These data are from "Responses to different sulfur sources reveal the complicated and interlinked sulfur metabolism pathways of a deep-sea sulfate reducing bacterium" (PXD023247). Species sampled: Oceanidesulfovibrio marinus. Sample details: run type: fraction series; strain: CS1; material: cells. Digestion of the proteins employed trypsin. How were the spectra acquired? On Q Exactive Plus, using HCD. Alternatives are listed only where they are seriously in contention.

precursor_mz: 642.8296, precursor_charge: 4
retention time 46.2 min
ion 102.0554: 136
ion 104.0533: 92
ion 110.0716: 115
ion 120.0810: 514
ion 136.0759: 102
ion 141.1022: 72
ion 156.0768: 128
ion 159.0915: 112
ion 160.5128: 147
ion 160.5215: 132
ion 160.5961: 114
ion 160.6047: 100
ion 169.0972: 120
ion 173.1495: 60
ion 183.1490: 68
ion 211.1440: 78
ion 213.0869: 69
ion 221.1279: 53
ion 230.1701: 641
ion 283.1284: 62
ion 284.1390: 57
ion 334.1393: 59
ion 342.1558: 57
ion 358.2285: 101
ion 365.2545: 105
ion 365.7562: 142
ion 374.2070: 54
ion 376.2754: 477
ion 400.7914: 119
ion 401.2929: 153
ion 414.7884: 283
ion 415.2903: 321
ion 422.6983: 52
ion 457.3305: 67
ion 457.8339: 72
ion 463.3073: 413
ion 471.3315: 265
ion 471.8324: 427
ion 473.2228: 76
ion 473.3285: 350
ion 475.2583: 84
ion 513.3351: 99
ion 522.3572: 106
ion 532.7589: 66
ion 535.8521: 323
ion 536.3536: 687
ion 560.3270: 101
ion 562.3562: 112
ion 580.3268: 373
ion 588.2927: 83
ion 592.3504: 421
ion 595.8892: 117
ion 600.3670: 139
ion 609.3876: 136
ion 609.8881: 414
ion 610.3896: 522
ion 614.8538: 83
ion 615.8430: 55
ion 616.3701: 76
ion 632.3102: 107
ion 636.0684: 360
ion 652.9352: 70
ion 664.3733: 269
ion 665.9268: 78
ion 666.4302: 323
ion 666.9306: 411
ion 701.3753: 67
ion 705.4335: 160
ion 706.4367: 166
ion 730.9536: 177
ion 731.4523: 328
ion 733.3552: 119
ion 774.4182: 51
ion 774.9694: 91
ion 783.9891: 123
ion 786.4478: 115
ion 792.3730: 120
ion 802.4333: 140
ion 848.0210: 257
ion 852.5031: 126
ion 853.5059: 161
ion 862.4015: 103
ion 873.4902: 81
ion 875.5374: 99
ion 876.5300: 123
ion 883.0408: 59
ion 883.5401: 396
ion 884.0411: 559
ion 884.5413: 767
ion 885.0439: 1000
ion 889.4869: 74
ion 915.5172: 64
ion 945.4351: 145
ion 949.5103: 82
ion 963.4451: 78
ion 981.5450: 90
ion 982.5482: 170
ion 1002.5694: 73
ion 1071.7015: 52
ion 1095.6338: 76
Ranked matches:
1. (tmt)-ASDETETFMPAPIYWSHK(tmt)	almost certain, 99%
Mods: a TMT 6/10/11-plex tag on the N-terminus and a TMT 6/10/11-plex tag on K18
Formula: C112[13C]8H176N24[15N]2O34S
Calculated mass: 2567.2772 Da
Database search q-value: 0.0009
Organism: Oceanidesulfovibrio marinus
Stretches of unproven order: A1-E4, F8-M9, P12-I13
Annotated peaks:
376.2754,y1
513.3351,y2
600.3670,y3
786.4478,y4
949.5103,y5
475.2583,y5(2+)
580.3268,y7(2+)
615.8430,y8(2+)
664.3733,y9(2+)
632.3102,b4
733.3552,b5
862.4015,b6
963.4451,b7
945.4351,b7-18
102.0554,imm. E
104.0533,imm. M
110.0716,imm. H
120.0810,imm. F
136.0759,imm. Y
159.0915,imm. W
230.1701,whole tag